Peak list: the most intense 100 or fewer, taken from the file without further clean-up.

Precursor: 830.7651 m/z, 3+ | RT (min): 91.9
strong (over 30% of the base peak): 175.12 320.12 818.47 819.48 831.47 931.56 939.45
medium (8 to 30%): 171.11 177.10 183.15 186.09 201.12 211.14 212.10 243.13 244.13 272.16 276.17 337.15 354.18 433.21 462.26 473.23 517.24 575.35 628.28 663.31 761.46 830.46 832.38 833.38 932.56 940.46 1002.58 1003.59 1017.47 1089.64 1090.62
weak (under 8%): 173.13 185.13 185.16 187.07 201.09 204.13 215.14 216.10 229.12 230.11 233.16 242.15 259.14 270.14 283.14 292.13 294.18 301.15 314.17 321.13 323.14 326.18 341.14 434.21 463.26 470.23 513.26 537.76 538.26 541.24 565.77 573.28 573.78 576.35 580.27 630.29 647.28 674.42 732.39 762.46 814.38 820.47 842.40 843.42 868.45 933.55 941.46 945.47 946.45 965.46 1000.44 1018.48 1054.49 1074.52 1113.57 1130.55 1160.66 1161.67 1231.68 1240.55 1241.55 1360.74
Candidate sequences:
  ANPAYSNDLAIEAASALGSVLSVTR (confidence 0.99)
Modified residues: none
Elemental formula: C107H176N30O38
Calculated mass: 2489.2762 Da
Precursor mass error: -1.1 ppm
Share of listed intensity explained: 54%
Bond coverage: 18 of 24
From protein: MMS19 nucleotide excision repair protein (PHATRDRAFT_47017, B7G264)
Organism: Phaeodactylum tricornutum
Measured neutral mass: 2489.273 Da
Peak assignments: internal LG at 171.11 | internal LS-CO at 173.13 | y1+ at 175.12 | internal LA at 185.13 | b2+ at 186.09 | internal EA at 201.09 | internal LS at 201.12 | internal NP at 212.10 | internal IE-CO at 215.14 | internal DL at 229.12 | internal AAS at 230.11 | internal ALG at 242.15 | internal IE at 243.13 | internal GSV at 244.13 | y2-NH3+ at 259.14 | internal SAL at 272.16 | y2+ at 276.17 | b3+ at 283.14 | internal AASA at 301.15 | internal AIE at 314.17 | a4+ at 326.18 | b4-NH3+ at 337.15 | b4+ at 354.18 | y4+ at 462.26 | y4+ M+1 at 463.26 | b5+ at 517.24 | y5+ at 575.35 | y6+ at 674.42 | y7+ at 761.46 | y8+ at 818.47 | y8+ M+1 at 819.48 | y9+ at 931.56 | b10-NH3+ at 1000.44 | y10+ at 1002.58 | y10+ M+1 at 1003.59 | b10+ at 1017.47 | b10+ M+1 at 1018.48 | y11+ at 1089.64 | b11+ at 1130.55 | y12+ at 1160.66 | y12+ M+1 at 1161.67 | y13+ at 1231.68 | y14+ at 1360.74

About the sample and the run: The biological source of the sample is Phaeodactylum tricornutum. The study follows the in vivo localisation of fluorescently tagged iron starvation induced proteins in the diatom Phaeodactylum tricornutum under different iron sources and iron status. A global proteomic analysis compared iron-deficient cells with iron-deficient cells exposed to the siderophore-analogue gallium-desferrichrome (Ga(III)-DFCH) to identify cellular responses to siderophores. The sample: material: cells. Protease: trypsin. Spectrometer: Q Exactive Plus.